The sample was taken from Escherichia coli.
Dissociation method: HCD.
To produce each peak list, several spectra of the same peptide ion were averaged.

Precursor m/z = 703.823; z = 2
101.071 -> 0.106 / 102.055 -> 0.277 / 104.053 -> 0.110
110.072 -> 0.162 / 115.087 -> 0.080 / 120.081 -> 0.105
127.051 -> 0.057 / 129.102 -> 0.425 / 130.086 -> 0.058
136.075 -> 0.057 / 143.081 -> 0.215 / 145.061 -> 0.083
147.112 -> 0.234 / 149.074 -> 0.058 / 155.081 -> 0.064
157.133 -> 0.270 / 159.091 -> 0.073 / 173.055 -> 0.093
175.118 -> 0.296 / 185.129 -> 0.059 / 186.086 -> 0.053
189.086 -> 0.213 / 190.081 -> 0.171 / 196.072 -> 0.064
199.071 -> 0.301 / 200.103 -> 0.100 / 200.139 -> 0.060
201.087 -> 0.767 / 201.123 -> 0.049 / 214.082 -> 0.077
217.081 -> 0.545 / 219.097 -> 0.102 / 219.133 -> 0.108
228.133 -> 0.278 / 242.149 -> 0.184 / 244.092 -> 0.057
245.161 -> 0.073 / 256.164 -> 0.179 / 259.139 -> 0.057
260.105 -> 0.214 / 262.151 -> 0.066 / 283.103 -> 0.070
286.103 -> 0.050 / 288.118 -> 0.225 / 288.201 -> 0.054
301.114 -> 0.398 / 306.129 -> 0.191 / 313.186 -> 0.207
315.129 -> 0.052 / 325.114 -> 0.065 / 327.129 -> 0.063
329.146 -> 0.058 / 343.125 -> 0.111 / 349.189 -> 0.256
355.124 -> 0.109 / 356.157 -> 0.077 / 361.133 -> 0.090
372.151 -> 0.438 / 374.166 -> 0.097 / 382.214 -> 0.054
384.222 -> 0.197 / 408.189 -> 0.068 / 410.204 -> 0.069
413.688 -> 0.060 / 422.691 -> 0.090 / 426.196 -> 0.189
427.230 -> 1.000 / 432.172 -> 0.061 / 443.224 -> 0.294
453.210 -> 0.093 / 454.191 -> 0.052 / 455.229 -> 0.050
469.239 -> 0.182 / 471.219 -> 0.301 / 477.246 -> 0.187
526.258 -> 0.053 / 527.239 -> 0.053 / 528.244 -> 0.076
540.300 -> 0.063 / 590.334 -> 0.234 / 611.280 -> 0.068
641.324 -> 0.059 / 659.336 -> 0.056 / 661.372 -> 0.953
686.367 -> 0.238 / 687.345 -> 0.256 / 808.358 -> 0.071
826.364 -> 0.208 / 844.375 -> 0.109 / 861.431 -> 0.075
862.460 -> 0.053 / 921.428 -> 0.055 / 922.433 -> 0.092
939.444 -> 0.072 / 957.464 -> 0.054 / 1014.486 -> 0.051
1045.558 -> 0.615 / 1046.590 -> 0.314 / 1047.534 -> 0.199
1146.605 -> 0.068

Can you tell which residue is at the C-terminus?
Alanine, i.e. A.

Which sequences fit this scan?
N[Deamidated]GQAVGTNTIGSSEA (confidence 0.99)

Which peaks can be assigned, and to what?
y2 = 219.097; y3 = 306.129; b2 = 173.055; b3 = 301.114; b4 = 372.151; b5 = 471.219; b6 = 528.244; b9 = 844.375; b10 = 957.464; b11 = 1014.486; y2-H2O = 201.087; y3-H2O = 288.118; y5-H2O = 432.172; b3-H2O = 283.103; b4-NH3 = 355.124; b5-H2O = 453.210; b5-NH3 = 454.191; b7-H2O = 611.280; b9-H2O = 826.364; b10-H2O = 939.444; a2 = 145.061; a5 = 443.224; int. AVG = 228.133; int. GSSE = 361.133; int. GTNT = 374.166; immonium Q = 101.071; immonium E = 102.055

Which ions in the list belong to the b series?
b2, b3, b4, b5, b6, b9, b10 and b11.

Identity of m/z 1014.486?
m/z 1014.486 is due to b11, that is, the first 11 residues (NGQAVGTNTIG), charge 1+.

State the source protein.
Glutamate decarboxylase alpha (gadA, P69908), residues 115 to 129; number of other genes with the same peptide: 1.

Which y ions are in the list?
y2 and y3.